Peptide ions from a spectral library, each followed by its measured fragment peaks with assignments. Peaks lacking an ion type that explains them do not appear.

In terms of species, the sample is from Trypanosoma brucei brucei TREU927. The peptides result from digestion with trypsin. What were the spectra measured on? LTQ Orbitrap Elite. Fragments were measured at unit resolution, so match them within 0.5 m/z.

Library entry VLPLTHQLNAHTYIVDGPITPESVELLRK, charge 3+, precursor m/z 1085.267
> (1014.89 100) "y27^3"
> (1070.64 28) "y9"
> (908.57 19) "b16^2"
> (720.16 18) "y13^2"
> (1438.87 17) "y13"
> (1071.73 16) "y9 isotope"
> (801.82 13) "b14^2"
> (1439.95 12) "y13 isotope"
> (1416.60 11) "y25^2"
> (1366.09 10) "y24^2"
> (1171.84 9) "y10"
> (1381.86 9) "y12"
> (1554.04 9) "y14"
> (1554.93 8) "y14 isotope"
> (1382.95 8) "y12 isotope"
> (936.96 8) "b17^2"
> (1816.08 8) "b16"
> (1653.11 6) "y15"
> (1233.41 6) "y22^2"
> (1052.74 6) "y9-18"
> (1817.04 5) "b16 isotope"
> (885.60 5) "b8-17"
> (1476.26 4) "b27^2"
> (1172.80 4) "y10 isotope"
Estimated probability: 0.99

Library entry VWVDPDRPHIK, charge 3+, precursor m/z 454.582
> (538.99 100) "y9^2"
> (632.08 31) "y10^2"
> (431.91 25) "y7^2"
> (286.10 17) "b2"
> (258.20 6) "a2"
> (489.42 5) "y8^2"
> (500.28 3) "b4"
Estimated probability: 0.99

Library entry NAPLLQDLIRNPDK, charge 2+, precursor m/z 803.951
> (711.59 100) "y12^2"
> (855.55 18) "y7"
> (629.34 17) "y5"
> (1098.68 10) "y9"
> (752.35 9) "b7"
> (1248.76 8) "b11"
> (970.57 7) "y8"
> (1134.64 7) "b10"
> (359.16 7) "y3"
> (1211.82 7) "y10"
> (473.25 6) "y4"
> (630.36 6) "y5 isotope"
> (742.46 6) "y6"
> (1099.72 6) "y9 isotope"
> (856.62 6) "y7 isotope"
> (1249.77 5) "b11 isotope"
> (379.23 5) "b4-17"
Estimated probability: 0.99